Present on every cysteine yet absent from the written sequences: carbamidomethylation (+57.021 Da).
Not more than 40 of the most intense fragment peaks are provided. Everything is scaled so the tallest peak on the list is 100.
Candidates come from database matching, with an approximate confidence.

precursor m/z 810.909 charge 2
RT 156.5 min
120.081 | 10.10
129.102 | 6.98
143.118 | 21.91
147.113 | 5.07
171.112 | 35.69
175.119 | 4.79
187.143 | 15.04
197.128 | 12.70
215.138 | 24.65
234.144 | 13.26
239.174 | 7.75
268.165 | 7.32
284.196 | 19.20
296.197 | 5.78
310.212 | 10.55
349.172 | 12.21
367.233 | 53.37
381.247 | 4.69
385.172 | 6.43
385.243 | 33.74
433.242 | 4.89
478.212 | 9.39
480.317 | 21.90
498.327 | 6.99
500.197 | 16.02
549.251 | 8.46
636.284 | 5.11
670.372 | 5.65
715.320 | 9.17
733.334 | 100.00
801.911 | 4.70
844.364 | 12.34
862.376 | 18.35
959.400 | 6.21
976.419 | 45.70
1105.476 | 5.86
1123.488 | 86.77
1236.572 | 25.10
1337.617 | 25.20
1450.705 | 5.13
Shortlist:
#1 AVITLFNEPSAEDSK - 99%
Modified residues: none; Formula: C71H113N17O26; Theoretical neutral mass: 1619.8043 Da; Explained intensity: 92%; Bond coverage: 13 of 14; Measured neutral mass: 1619.803 Da
Labelled peaks:
120.081 | 10.10 "immonium F"
129.102 | 6.98 "y1-H2O"
143.118 | 21.91 "a2"
147.113 | 5.07 "y1"
171.112 | 35.69 "b2"
175.119 | 4.79 "?"
187.143 | 15.04 "IT-CO internal"
197.128 | 12.70 "IT-H2O internal"
215.138 | 24.65 "IT internal"
234.144 | 13.26 "y2"
239.174 | 7.75 "?"
268.165 | 7.32 "?"
284.196 | 19.20 "b3"
296.197 | 5.78 "?"
310.212 | 10.55 "?"
349.172 | 12.21 "y3"
367.233 | 53.37 "b4-H2O"
381.247 | 4.69 "?"
385.172 | 6.43 "EPSA internal"
385.243 | 33.74 "b4"
433.242 | 4.89 "?"
478.212 | 9.39 "y4"
480.317 | 21.90 "b5-H2O"
498.327 | 6.99 "b5"
500.197 | 16.02 "PSAED internal"
549.251 | 8.46 "y5"
636.284 | 5.11 "y6"
670.372 | 5.65 "?"
715.320 | 9.17 "y7-H2O"
733.334 | 100.00 "y7"
801.911 | 4.70 "?"
844.364 | 12.34 "y8-H2O"
862.376 | 18.35 "y8"
959.400 | 6.21 "y9-NH3"
976.419 | 45.70 "y9"
1105.476 | 5.86 "y10-H2O"
1123.488 | 86.77 "y10"
1236.572 | 25.10 "y11"
1337.617 | 25.20 "y12"
1450.705 | 5.13 "y13"

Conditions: Sample origin: Homo sapiens. The sample: strain: K562; treatment: none (nuclear proteome); extract: nuclear extract, FASP digest; method: label-free, SAX fractionation; fraction: SAX pH 8. Acquired with HCD fragmentation.